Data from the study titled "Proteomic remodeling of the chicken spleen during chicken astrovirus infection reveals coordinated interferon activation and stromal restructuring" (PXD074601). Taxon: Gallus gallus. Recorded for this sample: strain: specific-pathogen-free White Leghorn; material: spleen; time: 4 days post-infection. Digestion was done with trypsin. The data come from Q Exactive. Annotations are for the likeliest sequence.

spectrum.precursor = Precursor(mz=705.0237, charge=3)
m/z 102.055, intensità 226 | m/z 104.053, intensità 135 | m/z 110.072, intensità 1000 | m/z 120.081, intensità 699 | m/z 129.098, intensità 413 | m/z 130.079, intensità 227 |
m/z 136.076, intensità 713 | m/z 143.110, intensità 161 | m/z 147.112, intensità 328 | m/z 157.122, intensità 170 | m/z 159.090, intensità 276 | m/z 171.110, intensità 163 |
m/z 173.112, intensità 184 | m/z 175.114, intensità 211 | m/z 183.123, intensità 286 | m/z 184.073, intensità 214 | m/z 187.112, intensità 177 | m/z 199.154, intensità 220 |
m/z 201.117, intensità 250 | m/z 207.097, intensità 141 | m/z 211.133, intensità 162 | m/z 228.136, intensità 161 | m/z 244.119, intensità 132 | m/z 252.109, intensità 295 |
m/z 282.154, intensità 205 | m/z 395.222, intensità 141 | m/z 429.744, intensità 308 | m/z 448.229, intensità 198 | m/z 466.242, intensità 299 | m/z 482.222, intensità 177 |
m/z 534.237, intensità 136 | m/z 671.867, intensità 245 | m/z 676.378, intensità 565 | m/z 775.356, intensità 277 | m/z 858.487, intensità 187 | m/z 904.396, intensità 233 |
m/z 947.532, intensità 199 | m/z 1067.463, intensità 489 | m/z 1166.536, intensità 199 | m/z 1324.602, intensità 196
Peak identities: 147.112 is y1 +K | 775.356 is y7 | 904.396 is y8 +E | 1067.463 is y9 +Y | 534.237 is y9(2+) | 1166.536 is y10 +V | 1324.602 is y12 +SA | 252.109 is b2 +HN | 466.242 is b4 +IT | 282.154 is b5(2+) +P | 676.378 is b6 +L | 947.532 is b9 +LSA | 448.229 is b4-H2O | 858.487 is b8-H2O | 429.744 is b8-H2O(2+) | 228.136 is int(NI) | 102.055 is imm. E | 110.072 is imm. H | 136.076 is imm. Y
Ranking:
1) HNITPLLSAVYEGHVSC[Methylthio]VK	0.99
Molecular formula: C93H149N25O27S2
Precursor error: -0.2 ppm
Intensity explained: 57%
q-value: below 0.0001
Source protein: Myotrophin (MTPN, Q91955)
Protein positions: 67-85
Species: Gallus gallus
Observed mass: 2112.049 Da
Order taken from the database: H1-N2, I3-T4, S8-A9, G13-V18